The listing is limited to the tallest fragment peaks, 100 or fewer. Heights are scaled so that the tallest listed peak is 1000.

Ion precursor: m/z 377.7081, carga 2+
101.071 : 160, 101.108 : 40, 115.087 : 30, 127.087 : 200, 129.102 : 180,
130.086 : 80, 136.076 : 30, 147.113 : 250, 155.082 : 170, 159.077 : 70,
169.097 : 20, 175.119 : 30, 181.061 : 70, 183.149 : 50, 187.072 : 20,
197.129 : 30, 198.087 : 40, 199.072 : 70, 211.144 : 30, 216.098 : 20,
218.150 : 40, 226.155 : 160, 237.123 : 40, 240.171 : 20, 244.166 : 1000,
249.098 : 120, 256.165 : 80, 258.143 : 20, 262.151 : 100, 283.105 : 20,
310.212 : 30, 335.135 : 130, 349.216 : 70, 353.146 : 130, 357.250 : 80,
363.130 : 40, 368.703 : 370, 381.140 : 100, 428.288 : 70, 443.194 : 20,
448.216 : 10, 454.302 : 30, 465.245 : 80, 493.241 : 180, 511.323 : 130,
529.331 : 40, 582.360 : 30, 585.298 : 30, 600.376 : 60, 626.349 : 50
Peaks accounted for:
- y1+, 147.113
- y2+, 244.166
- y3+, 357.250
- y4+, 454.302
- y5+, 511.323
- y5++, 256.165
- y6+, 626.349
- y1-H2O+, 129.102
- y1-NH3+, 130.086
- y2-H2O+, 226.155
- b3-H2O+, 283.105
- b4-NH3+, 381.140
- b5-H2O+, 493.241
- a1+, 101.071
- a2+, 216.098
- p-H2O++, 368.703
- internal-GP-CO, 127.087
- internal-GP, 155.082
- internal-PL-CO, 183.149
- internal-PL, 211.144
- imm K, 101.108
First choice: QDGPLPK
Assignment confidence: 99%
PTMs: none | Calculated monoisotopic mass: 753.4021 Da | Error: -0.6 ppm | Cleavages seen: 6 of 6 | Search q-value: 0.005 | Organism: Mus musculus | Residues the ladder does not order: none

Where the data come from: The sample is from Mus musculus. Sample details: material: brain. Proteins were proteolysed with trypsin. The instrument used was Q Exactive.